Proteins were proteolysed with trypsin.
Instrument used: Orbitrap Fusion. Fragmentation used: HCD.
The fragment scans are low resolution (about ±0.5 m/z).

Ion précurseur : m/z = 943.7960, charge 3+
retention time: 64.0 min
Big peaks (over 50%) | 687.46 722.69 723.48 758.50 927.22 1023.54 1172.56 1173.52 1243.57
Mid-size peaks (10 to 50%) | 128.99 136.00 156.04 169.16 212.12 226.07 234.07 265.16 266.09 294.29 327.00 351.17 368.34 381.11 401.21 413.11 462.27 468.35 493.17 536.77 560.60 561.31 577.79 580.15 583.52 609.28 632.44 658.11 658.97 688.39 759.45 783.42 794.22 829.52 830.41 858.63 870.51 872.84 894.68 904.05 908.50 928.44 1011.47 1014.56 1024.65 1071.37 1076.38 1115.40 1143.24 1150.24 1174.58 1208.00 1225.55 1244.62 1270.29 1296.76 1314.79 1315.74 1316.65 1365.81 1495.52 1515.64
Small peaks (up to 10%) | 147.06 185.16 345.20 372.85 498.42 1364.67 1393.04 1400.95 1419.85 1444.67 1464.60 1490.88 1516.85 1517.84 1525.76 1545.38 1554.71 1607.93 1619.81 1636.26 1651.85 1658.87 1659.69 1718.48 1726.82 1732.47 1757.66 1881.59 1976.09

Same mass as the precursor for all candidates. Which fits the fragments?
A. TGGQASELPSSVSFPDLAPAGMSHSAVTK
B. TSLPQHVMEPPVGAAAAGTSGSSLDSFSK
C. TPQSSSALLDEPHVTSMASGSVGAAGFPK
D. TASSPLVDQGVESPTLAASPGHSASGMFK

B, which is TSLPQHVMEPPVGAAAAGTSGSSLDSFSK.

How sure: very strong
Labelled peaks: y12 1172.56, b15^2+ 758.50, b9 1023.54, b13^2+ 687.46, y9 927.22, b14^2+ 722.69, y13 1243.57, y12 iso1 1173.52, b19^2+ 908.50, y20^2+ 904.05, y10 1014.56, b16^2+ 794.22, b17^2+ 829.52, y8 870.51, b12^2+ 658.97, y5 583.52, y11 1115.40, b11^2+ 609.28, y7 783.42, b9 iso1 1024.65, y14^2+ 658.11, y4 468.35, y13-18 or b26^2+ 1225.55, y14 1314.79, y24-18^2+ 1143.24, b12 1316.65, y13 iso1 1244.62, y2 234.07, y14 iso1 1315.74, b15 1515.64, y3 381.11, y1 147.06, y28^2+ 1364.67, b14 1444.67